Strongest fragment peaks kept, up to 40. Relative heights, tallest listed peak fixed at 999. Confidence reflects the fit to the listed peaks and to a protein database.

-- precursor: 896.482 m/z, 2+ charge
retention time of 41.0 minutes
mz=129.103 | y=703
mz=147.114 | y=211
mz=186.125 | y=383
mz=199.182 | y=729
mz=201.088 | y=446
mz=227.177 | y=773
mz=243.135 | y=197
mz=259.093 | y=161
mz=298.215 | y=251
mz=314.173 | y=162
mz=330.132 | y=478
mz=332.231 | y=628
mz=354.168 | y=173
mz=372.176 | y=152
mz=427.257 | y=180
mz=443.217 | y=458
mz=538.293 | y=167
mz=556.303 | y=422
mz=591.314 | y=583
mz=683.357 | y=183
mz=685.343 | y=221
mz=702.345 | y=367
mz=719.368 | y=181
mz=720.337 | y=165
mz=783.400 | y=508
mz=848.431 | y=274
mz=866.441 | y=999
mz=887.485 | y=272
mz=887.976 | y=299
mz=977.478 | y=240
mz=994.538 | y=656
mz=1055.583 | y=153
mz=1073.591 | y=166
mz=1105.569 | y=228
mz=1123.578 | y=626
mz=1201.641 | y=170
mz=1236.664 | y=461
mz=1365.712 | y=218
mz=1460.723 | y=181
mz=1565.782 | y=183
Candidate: LLAEEIEKFQGSDGKK
Match confidence: 99%
Mods: none
Chemical formula: C79H130N20O27
Matched intensity: 96%
Cleavages seen: 11 of 15
Species: Homo sapiens
Neutral mass: 1790.949 Da
Order taken from the database: G11-D13, G14-K15
Labelled peaks: 129.103: y(1)-H2O+; 147.114: y(1)+; 186.125: int. GK; 199.182: a(2)+; 201.088: int. AE; 227.177: b(2)+; 243.135: int. EI; 259.093: int. EE; 298.215: b(3)+; 314.173: int. LAE; 330.132: int. AEE; 332.231: y(3)+; 354.168: int. EEI-H2O; 372.176: int. EEI; 427.257: b(4)+; 443.217: int. LAEE; 538.293: b(5)-H2O+; 556.303: b(5)+; 591.314: y(6)+; 683.357: y(12)++; 702.345: y(7)-NH3+; 719.368: y(7)+; 783.400: y(14)++; 848.431: y(8)-H2O+; 866.441: y(8)+; 887.485: prec-H2O++; 887.976: prec-NH3++; 994.538: y(9)+; 1055.583: b(9)-H2O+; 1073.591: b(9)+; 1105.569: y(10)-H2O+; 1123.578: y(10)+; 1201.641: b(10)+; 1236.664: y(11)+; 1365.712: y(12)+; 1460.723: b(13)+; 1565.782: y(14)+

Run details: Sample from Homo sapiens. The digesting enzyme was trypsin. Ions fragmented via HCD.